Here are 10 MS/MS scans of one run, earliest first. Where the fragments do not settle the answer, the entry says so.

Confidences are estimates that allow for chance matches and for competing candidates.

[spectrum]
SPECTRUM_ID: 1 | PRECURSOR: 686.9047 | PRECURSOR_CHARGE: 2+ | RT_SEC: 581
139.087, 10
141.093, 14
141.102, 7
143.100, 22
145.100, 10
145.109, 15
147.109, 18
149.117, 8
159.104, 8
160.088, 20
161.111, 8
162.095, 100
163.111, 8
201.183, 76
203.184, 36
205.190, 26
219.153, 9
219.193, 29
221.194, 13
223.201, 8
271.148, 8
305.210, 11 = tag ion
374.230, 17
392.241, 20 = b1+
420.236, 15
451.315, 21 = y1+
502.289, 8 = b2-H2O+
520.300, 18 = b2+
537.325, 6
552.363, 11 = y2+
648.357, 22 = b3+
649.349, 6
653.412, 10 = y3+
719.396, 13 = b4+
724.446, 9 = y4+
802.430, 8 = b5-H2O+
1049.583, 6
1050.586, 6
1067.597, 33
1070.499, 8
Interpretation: [+304.2054]-SQQATTK[+304.2054] via the M+1 peak
Confidence: secure
Lower-ranked matches: -

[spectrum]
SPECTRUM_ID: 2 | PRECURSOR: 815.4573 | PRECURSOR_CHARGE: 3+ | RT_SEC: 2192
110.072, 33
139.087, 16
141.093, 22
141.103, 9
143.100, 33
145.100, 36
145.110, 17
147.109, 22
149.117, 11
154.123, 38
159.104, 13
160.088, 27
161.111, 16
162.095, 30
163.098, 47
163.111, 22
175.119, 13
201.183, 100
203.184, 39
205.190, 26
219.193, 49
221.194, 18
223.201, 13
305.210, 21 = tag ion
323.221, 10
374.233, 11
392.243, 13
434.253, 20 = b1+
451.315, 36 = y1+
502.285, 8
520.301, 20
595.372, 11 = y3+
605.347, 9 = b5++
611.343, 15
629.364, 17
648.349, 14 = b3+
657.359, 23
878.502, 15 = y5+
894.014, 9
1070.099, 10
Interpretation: [+304.2054]-EVDEK[+304.2054]PASTPWGSK[+304.2054] via the M+1 peak
Confidence: probable
Lower-ranked matches: -

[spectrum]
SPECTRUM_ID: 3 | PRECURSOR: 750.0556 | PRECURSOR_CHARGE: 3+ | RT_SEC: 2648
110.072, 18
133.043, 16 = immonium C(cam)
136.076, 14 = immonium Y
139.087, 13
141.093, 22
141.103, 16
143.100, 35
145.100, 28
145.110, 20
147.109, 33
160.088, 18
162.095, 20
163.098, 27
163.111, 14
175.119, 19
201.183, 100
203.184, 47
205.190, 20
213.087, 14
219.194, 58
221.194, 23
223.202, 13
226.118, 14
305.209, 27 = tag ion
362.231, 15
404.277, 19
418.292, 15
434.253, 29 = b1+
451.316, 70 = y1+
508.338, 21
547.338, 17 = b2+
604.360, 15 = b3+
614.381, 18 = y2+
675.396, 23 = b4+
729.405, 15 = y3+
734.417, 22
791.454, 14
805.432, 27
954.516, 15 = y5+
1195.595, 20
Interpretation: [+304.2054]-ELGATEC[+57.0215]INPQDYK[+304.2054] via the M+2 peak
Confidence: probable
Lower-ranked matches: [+304.2054]-ELGATEC[+57.0215]IN[+0.9840]PQDYK[+304.2054] via the M+1 peak (outside chance)
A deamidated peptide is hard to tell from a heavier isotope of the unmodified one.

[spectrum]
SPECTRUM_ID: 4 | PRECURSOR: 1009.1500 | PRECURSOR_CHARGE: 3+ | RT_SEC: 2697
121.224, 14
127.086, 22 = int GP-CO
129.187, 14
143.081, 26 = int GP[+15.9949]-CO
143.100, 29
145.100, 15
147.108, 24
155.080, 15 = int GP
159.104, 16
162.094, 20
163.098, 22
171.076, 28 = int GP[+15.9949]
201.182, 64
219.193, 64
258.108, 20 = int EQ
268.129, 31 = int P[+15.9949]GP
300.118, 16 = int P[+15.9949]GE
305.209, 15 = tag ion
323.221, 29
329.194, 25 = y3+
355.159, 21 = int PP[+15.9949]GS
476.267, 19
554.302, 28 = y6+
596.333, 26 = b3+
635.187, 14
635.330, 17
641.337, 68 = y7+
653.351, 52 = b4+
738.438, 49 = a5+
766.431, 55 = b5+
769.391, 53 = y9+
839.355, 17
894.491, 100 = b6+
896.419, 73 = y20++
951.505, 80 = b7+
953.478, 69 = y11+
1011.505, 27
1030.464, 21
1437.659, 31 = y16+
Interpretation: [+304.2054]-GFSGLQGP[+15.9949]P[+15.9949]GPP[+15.9949]GSP[+15.9949]GEQGPSGASGPAGPR
Confidence: outside chance
Lower-ranked matches: [+304.2054]-GFSGLQGPP[+15.9949]GP[+15.9949]P[+15.9949]GSP[+15.9949]GEQGPSGASGPAGPR (outside chance)
These differ only in where the modification sits.

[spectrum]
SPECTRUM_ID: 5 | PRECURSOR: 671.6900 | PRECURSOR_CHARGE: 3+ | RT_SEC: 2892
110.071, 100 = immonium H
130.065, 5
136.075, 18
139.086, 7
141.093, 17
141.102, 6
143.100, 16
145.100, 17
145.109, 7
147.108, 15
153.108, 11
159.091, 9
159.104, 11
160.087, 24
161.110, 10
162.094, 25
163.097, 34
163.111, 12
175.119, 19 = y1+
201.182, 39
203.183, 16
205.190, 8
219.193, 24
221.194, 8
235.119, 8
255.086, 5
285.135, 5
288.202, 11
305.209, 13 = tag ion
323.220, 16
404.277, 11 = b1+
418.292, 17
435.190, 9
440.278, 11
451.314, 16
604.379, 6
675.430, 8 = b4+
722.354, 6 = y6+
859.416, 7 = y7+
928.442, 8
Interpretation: [+304.2054]-VLSAPPHFHFGQTNR via the M+1 peak
Confidence: uncertain
Lower-ranked matches: -

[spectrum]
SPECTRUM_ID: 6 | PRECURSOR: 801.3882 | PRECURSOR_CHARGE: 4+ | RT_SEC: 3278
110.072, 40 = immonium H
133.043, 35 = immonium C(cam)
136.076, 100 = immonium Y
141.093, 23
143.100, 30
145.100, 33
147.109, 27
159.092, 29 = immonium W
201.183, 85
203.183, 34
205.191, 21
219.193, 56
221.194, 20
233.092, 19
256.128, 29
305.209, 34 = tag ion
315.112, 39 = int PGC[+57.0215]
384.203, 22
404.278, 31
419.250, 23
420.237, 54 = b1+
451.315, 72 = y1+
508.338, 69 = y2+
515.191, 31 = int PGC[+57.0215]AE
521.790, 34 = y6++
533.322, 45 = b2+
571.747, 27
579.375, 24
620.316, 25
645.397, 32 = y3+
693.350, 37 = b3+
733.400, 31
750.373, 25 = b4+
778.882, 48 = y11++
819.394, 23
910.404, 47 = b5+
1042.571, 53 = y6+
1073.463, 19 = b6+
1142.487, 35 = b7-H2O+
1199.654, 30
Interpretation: [+304.2054]-DLC[+57.0215]GC[+57.0215]YSVSSVLPGC[+57.0215]AEPWNHGK[+304.2054] via the M+1 peak
Confidence: secure
Lower-ranked matches: -

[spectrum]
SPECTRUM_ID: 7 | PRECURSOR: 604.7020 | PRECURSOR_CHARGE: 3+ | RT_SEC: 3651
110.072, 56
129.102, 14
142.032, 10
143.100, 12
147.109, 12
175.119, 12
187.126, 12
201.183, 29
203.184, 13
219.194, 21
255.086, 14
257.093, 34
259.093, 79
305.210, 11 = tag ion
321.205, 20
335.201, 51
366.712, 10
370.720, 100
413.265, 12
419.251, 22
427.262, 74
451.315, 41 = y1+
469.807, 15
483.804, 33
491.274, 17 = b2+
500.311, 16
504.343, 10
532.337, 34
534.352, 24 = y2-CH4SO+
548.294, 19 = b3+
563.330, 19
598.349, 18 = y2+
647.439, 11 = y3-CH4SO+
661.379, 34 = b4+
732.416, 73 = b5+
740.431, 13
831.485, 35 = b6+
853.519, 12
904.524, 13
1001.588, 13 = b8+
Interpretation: [+304.2054]-ADGLAVIGVLM[+15.9949]K[+304.2054] via the M+1 peak
Confidence: secure
Lower-ranked matches: -

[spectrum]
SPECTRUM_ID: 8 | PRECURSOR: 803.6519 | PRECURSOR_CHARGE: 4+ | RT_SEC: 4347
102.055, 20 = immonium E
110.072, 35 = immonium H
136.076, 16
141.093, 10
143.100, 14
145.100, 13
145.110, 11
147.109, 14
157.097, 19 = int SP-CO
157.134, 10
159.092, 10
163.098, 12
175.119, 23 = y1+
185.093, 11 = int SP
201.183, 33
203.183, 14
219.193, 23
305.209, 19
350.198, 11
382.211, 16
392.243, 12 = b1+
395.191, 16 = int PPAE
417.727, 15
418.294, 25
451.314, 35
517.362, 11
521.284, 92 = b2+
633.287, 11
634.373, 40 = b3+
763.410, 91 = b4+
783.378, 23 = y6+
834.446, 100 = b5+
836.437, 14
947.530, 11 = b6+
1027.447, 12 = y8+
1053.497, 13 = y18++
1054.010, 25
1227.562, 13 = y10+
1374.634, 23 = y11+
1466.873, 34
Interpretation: [+304.2054]-SELEAIASPPAETHVFTVEDFDAFQR via the M+1 peak
Confidence: probable
Lower-ranked matches: -

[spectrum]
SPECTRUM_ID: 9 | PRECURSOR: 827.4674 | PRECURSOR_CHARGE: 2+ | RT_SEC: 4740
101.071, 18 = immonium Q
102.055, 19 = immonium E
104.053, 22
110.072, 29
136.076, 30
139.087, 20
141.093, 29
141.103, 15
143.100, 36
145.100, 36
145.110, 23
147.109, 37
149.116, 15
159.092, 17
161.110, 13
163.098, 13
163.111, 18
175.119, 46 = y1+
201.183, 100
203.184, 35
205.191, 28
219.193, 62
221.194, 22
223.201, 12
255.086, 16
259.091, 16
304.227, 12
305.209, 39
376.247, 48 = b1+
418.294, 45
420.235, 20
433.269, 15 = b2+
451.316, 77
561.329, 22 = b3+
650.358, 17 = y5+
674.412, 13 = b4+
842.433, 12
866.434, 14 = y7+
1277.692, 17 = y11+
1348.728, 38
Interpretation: [+304.2054]-AGQLLSELFTNR via the M+1 peak
Confidence: probable
Lower-ranked matches: [+304.2054]-AGQLISELFTNR via the M+1 peak (outside chance)
Mass alone cannot separate the I and L versions.

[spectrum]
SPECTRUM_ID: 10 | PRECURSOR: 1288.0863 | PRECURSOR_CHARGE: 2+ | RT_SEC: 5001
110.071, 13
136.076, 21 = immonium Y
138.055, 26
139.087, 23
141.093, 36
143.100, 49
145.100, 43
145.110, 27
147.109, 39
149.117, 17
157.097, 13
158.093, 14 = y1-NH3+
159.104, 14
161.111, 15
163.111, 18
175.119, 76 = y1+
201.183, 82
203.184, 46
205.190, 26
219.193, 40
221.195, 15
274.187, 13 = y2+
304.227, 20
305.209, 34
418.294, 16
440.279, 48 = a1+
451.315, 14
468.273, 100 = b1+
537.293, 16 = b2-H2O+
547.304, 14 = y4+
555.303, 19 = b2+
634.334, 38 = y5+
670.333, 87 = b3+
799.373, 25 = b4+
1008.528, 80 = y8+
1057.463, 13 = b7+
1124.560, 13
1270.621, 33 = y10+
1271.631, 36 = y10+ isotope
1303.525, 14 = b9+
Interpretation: [+304.2054]-YSDESGNMDFDNFISC[+57.0215]LVR via the M+2 peak
Confidence: secure
Lower-ranked matches: -

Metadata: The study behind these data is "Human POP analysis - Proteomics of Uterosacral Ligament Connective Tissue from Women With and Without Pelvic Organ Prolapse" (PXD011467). organism=Homo sapiens. Protease used: trypsin. Measurements were performed with Q Exactive as the instrument.